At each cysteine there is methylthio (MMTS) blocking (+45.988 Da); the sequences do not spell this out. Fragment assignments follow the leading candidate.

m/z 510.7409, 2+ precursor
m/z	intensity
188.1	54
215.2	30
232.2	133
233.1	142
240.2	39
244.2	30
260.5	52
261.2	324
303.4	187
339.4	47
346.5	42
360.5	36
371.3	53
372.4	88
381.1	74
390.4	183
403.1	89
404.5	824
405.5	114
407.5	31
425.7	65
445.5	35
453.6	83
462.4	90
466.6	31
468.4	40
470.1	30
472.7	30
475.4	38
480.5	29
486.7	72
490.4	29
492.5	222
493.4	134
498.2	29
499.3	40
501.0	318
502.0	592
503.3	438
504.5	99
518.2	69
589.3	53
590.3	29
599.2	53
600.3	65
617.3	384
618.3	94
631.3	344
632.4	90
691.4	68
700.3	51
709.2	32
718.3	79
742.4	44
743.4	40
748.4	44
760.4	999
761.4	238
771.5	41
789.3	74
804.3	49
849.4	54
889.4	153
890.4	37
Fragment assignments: y2 (232.2) | y3 (303.4) | y5 (503.3) | y6 (631.3) | y7 (760.4) | y8 (889.4) | b2 (261.2) | b4 (518.2) | b5 (617.3) | b6 (718.3) | b7 (789.3) | y2-NH3 (215.2) | y7-H2O (742.4) | b5-H2O (599.2) | b5-NH3 (600.3) | b6-H2O (700.3) | a2 (233.1) | a5 (589.3) | precursor-H2O²⁺ (502.0) | y5 iso1 (504.5) | b5 iso1 (618.3) | y6 iso1 (632.4) | y7 iso1 (761.4) | y8 iso1 (890.4)
Proposed peptide: MEEQVTAGR
Confidence in the match: 99%
Chemical formula: C40H69N13O16S
Error: -3.3 ppm
Share of listed intensity explained: 58%
Bond coverage: 7 of 8
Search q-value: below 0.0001
Precursor neutral mass: 1019.467 Da
Order taken from the database: G8-R9

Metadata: The sample under study is from Bemisia tabaci. Conditions of this sample: material: whole adult insects; medium: cotton seedlings. Protein digestion was performed with trypsin. The peptides were measured on LTQ Orbitrap Velos. Expect fragment mass errors of up to 0.5 m/z.